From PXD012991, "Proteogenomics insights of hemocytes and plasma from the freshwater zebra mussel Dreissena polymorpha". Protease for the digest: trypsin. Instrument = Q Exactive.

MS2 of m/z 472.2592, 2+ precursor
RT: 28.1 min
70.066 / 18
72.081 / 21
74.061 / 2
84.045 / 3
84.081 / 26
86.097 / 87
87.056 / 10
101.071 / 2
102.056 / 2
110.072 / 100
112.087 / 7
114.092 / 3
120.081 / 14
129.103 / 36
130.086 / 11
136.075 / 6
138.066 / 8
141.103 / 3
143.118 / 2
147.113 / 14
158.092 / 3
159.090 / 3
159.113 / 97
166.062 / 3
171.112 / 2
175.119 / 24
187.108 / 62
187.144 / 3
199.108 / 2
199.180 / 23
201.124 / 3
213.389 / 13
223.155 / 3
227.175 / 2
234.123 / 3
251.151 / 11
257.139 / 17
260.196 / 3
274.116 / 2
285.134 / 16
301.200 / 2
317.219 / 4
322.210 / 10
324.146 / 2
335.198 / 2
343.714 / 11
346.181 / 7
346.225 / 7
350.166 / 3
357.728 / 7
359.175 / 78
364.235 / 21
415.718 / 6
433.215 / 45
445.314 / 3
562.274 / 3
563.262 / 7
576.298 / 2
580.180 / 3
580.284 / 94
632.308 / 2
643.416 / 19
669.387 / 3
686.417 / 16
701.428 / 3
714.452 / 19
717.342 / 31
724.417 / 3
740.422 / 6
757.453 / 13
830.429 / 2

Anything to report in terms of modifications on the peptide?
No.

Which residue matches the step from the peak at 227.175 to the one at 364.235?
For a gap of 137.060, the match is histidine (H), with residue mass 137.059.

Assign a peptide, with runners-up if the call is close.
LLHFSGNR
Est. probability: 99%

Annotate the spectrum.
y1: 175.119
y3: 346.181
y4: 433.215
y5: 580.284
y6: 717.342
y6^2: 359.175
y7: 830.429
y7^2: 415.718
b2: 227.175
b3: 364.235
y1-NH3: 158.092
y5-H2O: 562.274
y5-NH3: 563.262
y6-H2O^2: 350.166
b3-H2O: 346.225
a2: 199.180
LH-CO internal: 223.155
LH internal: 251.151
HF-CO internal: 257.139
HF internal: 285.134
Imm-L/I: 86.097
Imm-N: 87.056
Imm-H: 110.072
Imm-R-NH3: 112.087
Imm-F: 120.081